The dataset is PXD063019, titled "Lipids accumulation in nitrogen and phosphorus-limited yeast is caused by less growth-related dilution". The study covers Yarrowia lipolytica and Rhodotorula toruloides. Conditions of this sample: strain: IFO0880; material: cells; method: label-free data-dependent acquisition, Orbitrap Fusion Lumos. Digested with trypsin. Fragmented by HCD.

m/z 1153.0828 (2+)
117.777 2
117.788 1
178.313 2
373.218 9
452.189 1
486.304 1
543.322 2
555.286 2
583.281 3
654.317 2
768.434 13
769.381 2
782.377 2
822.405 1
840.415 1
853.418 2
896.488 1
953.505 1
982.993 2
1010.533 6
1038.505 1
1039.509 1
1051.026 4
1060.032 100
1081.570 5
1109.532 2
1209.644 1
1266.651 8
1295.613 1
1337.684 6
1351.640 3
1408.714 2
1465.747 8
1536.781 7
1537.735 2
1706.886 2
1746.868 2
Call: SVPGGGGSGIAGAAGQAGGQPQGLPTR, probability 0.99
Chemical formula: C95H157N33O34 | Calculated mass: 2304.1571 Da | Explained intensity: 87% | Bond coverage: 16 of 26 | Measured neutral mass: 2304.151 Da | Order taken from the database: S1-V2, P3-G4, G5-S8, G9-I10, G15-Q16, P21-Q22, P25-R27
Peak assignments:
373.218 → y3 +PTR
486.304 → y4 +L
543.322 → y5 +G
768.434 → y7 +PQ
896.488 → y8 +Q
953.505 → y9 +G
1010.533 → y10 +G
1081.570 → y11 +A
1266.651 → y13 +GQ
1337.684 → y14 +A
1408.714 → y15 +A
1465.747 → y16 +G
1536.781 → y17 +A
1706.886 → y19 +GI
982.993 → y23^2
1060.032 → y25^2 +PG
769.381 → b10
840.415 → b11 +A
1039.509 → b14 +GAA
1537.735 → b20
1051.026 → y25-H2O^2
822.405 → b11-H2O